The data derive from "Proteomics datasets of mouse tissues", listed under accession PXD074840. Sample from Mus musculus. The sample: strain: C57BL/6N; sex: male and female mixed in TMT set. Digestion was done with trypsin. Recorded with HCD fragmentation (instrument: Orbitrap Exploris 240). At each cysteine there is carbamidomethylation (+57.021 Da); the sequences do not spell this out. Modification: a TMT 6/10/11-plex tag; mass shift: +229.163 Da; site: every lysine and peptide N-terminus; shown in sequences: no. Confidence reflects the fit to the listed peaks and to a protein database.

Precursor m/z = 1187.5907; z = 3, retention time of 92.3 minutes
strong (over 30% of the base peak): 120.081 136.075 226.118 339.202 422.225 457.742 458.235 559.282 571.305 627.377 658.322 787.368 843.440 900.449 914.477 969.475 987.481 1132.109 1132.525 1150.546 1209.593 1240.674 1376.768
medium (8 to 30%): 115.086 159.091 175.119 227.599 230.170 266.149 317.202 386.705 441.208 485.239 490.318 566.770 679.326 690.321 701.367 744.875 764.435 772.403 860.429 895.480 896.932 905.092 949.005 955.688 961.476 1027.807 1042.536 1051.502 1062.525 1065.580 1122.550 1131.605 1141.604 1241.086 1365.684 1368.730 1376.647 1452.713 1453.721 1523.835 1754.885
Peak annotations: y1 (175.12), y4 (458.24), y5 (559.28), y6 (690.32), y8 (860.43), y9 (961.48), y10 (1062.53), y11 (1209.59), y13 (1365.68), y14 (1452.71), b1 (317.20), b4 (658.32), b5 (787.37), b6 (900.45), b7 (987.48), b8 (1150.55), y4-NH3 (441.21), b7-H2O (969.48), b8-H2O (1132.53), a8 (1122.55), int(PQ) (226.12), int(PQL) (339.20), Imm-F (120.08), Imm-Y (136.08), whole tag (230.17), y14 M+1 (1453.72)
Proposed sequence: SPEDELSYPQLFTAGMLSGVFTTGIMTPGER, secure, 99%
Molecular formula: C155[13C]4H247N36[15N]O51S2 | Bonds covered: 16 of 30 | Protein match: Mitochondrial carnitine/acylcarnitine carrier protein (Slc25a20, Q9Z2Z6) | Protein's organism: Mus musculus
Probable co-eluting peptide: GSTPEAAAQVVQWVSFADSDIVPPASTWVFPTLGIMHHNK [z=4] - y2 (490.32), y3 (627.38), b5 (701.37), y4 (764.44), b6 (772.40), b7 (843.44), y5 (895.48), b8 (914.48), b9 (1042.54), y7 (1065.58), b10 (1141.60), b11 (1240.67), b12 (1368.73), y10 (1376.77), y11 (1523.84)